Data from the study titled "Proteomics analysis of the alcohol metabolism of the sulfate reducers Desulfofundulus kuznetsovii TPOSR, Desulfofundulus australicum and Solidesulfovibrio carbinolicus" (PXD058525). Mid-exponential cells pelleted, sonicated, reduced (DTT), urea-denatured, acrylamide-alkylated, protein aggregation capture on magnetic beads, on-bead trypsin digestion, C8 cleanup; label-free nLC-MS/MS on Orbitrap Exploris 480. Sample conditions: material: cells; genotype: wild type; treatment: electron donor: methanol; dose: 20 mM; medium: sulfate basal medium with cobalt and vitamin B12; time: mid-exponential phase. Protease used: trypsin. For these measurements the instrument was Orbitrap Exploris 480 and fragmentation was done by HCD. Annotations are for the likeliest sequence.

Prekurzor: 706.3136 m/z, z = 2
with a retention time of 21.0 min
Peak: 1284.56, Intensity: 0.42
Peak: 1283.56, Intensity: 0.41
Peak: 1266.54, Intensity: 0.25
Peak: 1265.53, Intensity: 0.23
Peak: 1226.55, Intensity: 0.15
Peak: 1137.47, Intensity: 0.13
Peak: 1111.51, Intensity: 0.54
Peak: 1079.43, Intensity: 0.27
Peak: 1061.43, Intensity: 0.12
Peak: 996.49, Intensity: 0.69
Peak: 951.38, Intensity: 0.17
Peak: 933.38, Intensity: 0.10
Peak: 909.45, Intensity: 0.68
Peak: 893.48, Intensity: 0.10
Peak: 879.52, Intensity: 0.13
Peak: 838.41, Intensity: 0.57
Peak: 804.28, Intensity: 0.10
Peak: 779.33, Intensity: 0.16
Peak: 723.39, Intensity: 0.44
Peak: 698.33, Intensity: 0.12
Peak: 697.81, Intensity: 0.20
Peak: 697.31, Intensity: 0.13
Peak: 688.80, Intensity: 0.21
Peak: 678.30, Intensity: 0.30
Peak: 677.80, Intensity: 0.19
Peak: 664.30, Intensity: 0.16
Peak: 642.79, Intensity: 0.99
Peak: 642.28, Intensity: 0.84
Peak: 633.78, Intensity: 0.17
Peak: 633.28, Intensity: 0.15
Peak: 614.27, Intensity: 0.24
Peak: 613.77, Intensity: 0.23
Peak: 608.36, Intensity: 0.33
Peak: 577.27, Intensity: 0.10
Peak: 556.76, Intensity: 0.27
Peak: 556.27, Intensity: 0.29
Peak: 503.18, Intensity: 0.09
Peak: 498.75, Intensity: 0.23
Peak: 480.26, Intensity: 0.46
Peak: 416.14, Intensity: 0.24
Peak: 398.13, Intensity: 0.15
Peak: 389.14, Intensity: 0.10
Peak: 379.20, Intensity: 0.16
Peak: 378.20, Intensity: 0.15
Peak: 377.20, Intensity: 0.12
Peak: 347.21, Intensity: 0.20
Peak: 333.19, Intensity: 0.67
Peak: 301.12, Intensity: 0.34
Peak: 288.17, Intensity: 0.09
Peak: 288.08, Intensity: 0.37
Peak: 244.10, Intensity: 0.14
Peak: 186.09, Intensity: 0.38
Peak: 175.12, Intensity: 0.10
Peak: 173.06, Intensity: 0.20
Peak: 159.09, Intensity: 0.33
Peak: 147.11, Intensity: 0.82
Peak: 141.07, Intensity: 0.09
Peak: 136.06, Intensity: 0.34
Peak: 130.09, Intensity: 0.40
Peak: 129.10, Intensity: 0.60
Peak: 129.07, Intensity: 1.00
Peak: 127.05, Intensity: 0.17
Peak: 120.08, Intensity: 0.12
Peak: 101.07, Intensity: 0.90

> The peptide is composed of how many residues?
Residue count: 13.

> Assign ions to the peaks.
y1+ at 147.11; y2+ at 333.19; y3+ at 480.26; y4+ at 608.36; y5+ at 723.39; y6+ at 838.41; y7+ at 909.45; y8+ at 996.49; y8++ at 498.75; y9+ at 1111.51; y10+ at 1226.55; y10++ at 613.77; y11+ at 1283.56; y11++ at 642.28; y12++ at 677.80; b2+ at 129.07; b3+ at 186.09; b4+ at 301.12; b5+ at 416.14; b6+ at 503.18; b11+ at 1079.43; y1-H2O+ at 129.10; y1-NH3+ at 130.09; y11-NH3+ at 1266.54; y11-H2O++ at 633.28; b5-H2O+ at 398.13; b11-H2O+ at 1061.43; a2+ at 101.07; precursor-H2O++ at 697.31; internal GD at 173.06; internal AGD at 244.10; internal GDD at 288.08; imm(F) at 120.08; imm(W) at 159.09; y10++ isotope at 614.27; y11-H2O++ isotope at 633.78; y11++ isotope at 642.79; y12++ isotope at 678.30; precursor-H2O++ isotope at 697.81; y11+ isotope at 1284.56

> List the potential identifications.
GAGDDSADDKFWK 99%